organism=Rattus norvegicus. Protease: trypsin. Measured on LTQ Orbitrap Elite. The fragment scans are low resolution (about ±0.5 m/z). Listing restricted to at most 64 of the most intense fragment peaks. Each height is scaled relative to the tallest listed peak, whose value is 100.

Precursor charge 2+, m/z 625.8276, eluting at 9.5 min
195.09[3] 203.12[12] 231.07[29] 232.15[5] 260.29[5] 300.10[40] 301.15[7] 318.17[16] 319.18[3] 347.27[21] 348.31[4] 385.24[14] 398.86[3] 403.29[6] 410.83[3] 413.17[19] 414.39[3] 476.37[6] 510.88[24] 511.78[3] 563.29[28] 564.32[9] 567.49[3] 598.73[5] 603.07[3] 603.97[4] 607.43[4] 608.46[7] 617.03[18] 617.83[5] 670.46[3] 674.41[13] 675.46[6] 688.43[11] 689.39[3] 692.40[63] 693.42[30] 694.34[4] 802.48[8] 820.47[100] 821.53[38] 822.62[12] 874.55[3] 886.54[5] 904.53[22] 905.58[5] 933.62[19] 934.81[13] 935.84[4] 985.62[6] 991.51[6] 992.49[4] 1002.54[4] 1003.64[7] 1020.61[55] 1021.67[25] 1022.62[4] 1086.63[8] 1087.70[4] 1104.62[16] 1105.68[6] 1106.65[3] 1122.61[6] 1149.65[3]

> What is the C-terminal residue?
K, lysine.

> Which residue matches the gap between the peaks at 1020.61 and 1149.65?
Peak-to-peak difference 129.04; matches glutamate (E), residue mass 129.04.

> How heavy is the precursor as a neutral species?
Using (m/z − 1.00728) × 2, the mass is 1249.641 Da.

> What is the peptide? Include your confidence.
1. TESIKESESLK - 0.99

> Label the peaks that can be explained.
203.12: a2, 231.07: b2, 260.29: y2, 300.10: b3-H2O, 318.17: b3, 347.27: y3, 403.29: a4, 410.83: y7²⁺, 413.17: b4-H2O, 476.37: y4, 510.88: y9²⁺, 563.29: y5, 564.32: y5+i, 617.03: precursor-H2O²⁺, 670.46: b6-H2O, 674.41: y6-H2O, 688.43: b6, 689.39: b6+i, 692.40: y6, 693.42: y6+i, 802.48: y7-H2O, 820.47: y7, 821.53: y7+i, 886.54: b8-H2O, 904.53: b8, 905.58: b8+i, 933.62: y8, 934.81: y8+i, 991.51: b9, 992.49: b9+i, 1002.54: y9-H2O, 1003.64: y9-NH3, 1020.61: y9, 1021.67: y9+i, 1086.63: b10-H2O, 1104.62: b10, 1105.68: b10+i, 1149.65: y10

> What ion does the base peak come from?
The ion y7 gives the peak at m/z 820.47; it corresponds to the last 7 residues (KESESLK), charge 1+.

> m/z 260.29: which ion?
Peak at m/z 260.29, assigned y2: the last 2 residues (LK), charge 1+.

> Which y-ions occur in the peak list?
y2, y3, y4, y5, y6, y7, y8, y9 and y10.

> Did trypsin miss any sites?
n = 1; after K5.